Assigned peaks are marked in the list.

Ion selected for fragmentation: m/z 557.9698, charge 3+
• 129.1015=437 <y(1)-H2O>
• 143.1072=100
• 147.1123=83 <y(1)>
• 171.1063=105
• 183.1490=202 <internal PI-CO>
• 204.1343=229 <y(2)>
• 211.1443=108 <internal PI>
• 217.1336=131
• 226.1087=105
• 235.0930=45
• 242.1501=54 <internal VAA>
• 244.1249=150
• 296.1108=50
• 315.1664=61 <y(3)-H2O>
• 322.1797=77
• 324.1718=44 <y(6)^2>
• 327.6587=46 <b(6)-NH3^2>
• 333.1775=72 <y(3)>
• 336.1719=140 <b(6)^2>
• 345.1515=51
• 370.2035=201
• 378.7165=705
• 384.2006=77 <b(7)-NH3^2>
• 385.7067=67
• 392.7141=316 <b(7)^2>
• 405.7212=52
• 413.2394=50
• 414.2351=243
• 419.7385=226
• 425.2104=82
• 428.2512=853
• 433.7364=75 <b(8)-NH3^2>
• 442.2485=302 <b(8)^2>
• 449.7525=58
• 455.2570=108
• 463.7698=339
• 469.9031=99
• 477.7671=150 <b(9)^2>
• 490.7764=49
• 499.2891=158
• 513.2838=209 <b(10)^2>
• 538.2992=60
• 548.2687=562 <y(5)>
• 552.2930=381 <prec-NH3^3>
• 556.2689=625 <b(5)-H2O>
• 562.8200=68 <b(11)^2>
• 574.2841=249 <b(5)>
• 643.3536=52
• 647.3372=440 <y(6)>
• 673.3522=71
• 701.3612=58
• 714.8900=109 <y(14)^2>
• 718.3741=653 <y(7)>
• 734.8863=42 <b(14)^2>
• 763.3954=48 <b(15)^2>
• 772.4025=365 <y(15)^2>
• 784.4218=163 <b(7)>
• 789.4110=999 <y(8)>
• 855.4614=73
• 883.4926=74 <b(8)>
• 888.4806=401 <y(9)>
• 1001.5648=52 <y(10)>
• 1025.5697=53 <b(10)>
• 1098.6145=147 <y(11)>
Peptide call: KDSDKPIVAAVTNEGK
Assignment confidence: confident
Could also be: nothing close
Mods: none; Formula: C71H122N20O26; Calculated monoisotopic mass: 1670.8839 Da; Explained intensity: 65%; Cleavages seen: 12 of 15; Source protein: protein disulfide-isomerase (HPBE_LOCUS18372, A0A183G8Y5); Measured neutral mass: 1670.888 Da; Stretches of unproven order: S3-K5, T12-N13

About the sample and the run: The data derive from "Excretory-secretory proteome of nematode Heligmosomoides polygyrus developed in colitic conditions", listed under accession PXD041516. Organism: Heligmosomoides polygyrus bakeri. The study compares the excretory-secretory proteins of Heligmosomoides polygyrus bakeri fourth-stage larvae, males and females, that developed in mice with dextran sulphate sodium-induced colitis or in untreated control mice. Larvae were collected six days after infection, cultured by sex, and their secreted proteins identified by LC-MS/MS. The sample: material: excretory-secretory products; time: L4 stage (6 days post infection). Peptides were produced with trypsin as the protease. Run on LTQ Orbitrap Elite.